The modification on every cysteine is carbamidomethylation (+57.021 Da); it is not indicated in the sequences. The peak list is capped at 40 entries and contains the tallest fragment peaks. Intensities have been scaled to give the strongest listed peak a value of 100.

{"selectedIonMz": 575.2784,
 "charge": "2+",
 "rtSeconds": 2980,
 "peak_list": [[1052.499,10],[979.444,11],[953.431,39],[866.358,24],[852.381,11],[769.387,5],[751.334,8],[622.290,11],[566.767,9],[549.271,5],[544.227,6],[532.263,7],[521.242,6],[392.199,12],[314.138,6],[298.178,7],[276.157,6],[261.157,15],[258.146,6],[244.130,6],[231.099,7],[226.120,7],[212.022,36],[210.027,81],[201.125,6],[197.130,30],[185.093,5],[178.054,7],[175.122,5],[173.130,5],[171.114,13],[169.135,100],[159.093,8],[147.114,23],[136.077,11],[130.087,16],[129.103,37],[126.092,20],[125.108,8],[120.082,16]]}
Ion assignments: 147.114: y1 +K; 261.157: y2 +N; 392.199: y3 +M; 521.242: y4 +E; 622.290: y5 +T; 751.334: y6 +E; 852.381: y7 +T; 953.431: y8 +T; 1052.499: y9 +V; 197.130: b2 +PV; 298.178: b3 +T; 129.103: y1-H2O; 130.087: y1-NH3; 244.130: y2-NH3; 169.135: a2; 566.767: precursor-NH3++; 173.130: VT-CO internal; 201.125: VT internal; 231.099: TE internal
Leading candidate: PVTTETEMNK [0.99]
PTMs: none
Precursor mass error: +3.4 ppm
Intensity explained: 55%
Cleavages seen: 9 of 9
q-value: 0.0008
Measured neutral mass: 1148.542 Da
Order taken from the database: none

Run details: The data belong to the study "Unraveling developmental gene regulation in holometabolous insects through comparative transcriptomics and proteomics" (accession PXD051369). The sample was prepared from Bombyx mori. Protease: trypsin. The mass spectrometer used was Orbitrap Exploris 480, with HCD as the fragmentation method.